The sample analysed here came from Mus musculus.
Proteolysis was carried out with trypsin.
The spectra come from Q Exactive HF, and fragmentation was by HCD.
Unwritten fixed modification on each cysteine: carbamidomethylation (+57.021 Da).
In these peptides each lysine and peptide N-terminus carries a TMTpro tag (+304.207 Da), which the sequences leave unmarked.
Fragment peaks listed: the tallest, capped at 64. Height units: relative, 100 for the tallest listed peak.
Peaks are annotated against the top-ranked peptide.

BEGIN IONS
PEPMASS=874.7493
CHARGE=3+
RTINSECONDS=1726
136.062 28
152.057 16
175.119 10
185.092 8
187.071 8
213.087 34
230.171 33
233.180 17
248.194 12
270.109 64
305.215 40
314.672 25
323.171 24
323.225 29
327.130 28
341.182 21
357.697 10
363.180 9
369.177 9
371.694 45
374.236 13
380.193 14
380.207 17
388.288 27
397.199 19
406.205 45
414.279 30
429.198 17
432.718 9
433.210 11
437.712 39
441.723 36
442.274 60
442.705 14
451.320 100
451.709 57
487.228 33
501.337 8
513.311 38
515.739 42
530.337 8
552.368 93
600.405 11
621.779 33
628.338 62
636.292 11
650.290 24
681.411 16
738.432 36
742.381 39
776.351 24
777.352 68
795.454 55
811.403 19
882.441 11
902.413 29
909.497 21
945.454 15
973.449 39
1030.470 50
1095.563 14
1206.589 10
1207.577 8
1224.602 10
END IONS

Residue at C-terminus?
Residue: lysine (K).

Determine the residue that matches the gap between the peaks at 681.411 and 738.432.
Gap of 57.021 observed, consistent with residue mass 57.021 for glycine (G).

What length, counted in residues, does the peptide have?
It contains 20 residues.

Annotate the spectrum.
- 185.09: int(PD-CO)
- 187.07: int(AD)
- 213.09: int(PD)
- 270.11: int(GPD)
- 305.22: cleaved tag
- 314.67: b3++
- 327.13: int(GPDG)
- 363.18: b4-NH3++
- 369.18: int(PDGV)
- 371.69: b4++
- 414.28: a1
- 442.27: b1
- 442.71: b5-H2O++
- 451.32: y1
- 451.71: b5++
- 487.23: b6++
- 513.31: b2
- 515.74: b7++
- 552.37: y2
- 621.78: b9++
- 628.34: b3
- 650.29: b10++
- 681.41: y3
- 738.43: y4
- 742.38: b4
- 795.45: y5
- 902.41: b5
- 909.50: y6
- 945.45: a6
- 973.45: b6
- 1030.47: b7
- 1095.56: y8
- 1206.59: y9-H2O
- 1207.58: y9-NH3
- 1224.60: y9

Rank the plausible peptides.
HADNCAGPDGVEGENGGETK
ID confidence: 0.99

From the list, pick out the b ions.
b1, b2, b3, b4, b5, b6, b7, b9 and b10.

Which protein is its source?
Transcriptional repressor CTCF (Ctcf, Q61164), residues 573 to 592.

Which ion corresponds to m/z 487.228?
The ion observed at m/z 487.228 is b6++. It represents the first 6 residues (HADNCA), charge 2+.